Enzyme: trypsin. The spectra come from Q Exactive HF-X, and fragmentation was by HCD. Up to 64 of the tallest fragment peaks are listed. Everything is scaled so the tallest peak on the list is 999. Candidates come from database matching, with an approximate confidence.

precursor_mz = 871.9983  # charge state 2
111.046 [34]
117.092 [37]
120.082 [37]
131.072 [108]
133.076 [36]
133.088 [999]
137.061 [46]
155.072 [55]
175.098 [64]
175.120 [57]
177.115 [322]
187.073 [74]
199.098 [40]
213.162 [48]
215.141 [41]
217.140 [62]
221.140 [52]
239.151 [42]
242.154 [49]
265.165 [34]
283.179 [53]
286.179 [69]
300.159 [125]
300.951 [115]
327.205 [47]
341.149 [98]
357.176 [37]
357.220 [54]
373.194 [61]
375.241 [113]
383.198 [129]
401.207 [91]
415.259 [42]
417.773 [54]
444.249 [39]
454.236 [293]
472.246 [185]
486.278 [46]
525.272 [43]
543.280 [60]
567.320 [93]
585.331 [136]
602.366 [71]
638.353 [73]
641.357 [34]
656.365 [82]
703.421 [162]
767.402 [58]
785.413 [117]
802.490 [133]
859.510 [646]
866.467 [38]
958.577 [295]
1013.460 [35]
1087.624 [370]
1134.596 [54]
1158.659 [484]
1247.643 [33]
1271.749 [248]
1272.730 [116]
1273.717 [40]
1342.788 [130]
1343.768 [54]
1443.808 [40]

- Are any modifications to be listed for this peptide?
  No, none.

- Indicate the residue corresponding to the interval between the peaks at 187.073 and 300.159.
  The difference is 113.086, which corresponds to leucine or isoleucine (L/I), residue mass 113.084.

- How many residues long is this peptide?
  17 residues.

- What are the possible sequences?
  #1 DALTALAEVGVTNLSLR (0.99)

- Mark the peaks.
  175.120: y(1); 375.241: y(3); 602.366: y(5); 703.421: y(6); 802.490: y(7); 859.510: y(8); 958.577: y(9); 1087.624: y(10); 1158.659: y(11); 1271.749: y(12); 1342.788: y(13); 187.073: b(2); 300.159: b(3); 401.207: b(4); 472.246: b(5); 585.331: b(6); 656.365: b(7); 785.413: b(8); 383.198: b(4)-H2O; 454.236: b(5)-H2O; 567.320: b(6)-H2O; 638.353: b(7)-H2O; 767.402: b(8)-H2O; 866.467: b(9)-H2O; 444.249: a(5); 215.141: int(LT); 286.179: int(ALT); 357.220: int(ALTA)

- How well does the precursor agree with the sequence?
  Theoretical m/z = 871.9860, thus error = +14.1 ppm.

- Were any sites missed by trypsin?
  None.

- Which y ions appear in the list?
  y1, y3, y5, y6, y7, y8, y9, y10, y11, y12 and y13.

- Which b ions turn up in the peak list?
  b2, b3, b4, b5, b6, b7 and b8.